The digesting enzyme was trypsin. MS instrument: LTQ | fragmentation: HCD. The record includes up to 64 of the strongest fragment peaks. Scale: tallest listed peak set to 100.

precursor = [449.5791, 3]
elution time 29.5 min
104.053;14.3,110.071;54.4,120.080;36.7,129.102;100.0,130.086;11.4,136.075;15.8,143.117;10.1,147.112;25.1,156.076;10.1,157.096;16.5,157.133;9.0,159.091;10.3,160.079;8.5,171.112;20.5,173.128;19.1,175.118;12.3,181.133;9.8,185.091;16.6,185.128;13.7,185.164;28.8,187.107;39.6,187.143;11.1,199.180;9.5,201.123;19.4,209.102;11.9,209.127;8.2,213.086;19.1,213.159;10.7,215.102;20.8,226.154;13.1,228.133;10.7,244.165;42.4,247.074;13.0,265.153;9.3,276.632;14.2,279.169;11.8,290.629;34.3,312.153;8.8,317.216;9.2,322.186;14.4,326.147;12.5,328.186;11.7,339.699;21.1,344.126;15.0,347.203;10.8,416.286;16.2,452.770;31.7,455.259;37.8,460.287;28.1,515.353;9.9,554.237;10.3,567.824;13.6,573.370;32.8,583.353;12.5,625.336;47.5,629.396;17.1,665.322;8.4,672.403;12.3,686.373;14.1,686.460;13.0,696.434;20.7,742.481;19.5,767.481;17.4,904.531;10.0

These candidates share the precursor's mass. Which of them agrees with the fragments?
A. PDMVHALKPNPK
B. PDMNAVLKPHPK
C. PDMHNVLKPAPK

It's A: PDMVHALKPNPK.

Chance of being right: 99%
What each peak is:
147.112  y1
244.165  y2
455.259  y4
228.133  y4^2+
583.353  y5
696.434  y6
767.481  y7
904.531  y8
452.770  y8^2+
567.824  y10^2+
625.336  y11^2+
213.086  b2
344.126  b3
290.629  b5^2+
326.147  b6^2+
129.102  y1-18
130.086  y1-17
226.154  y2-18
185.091  a2
322.186  int HAL
104.053  immonium M
110.071  immonium H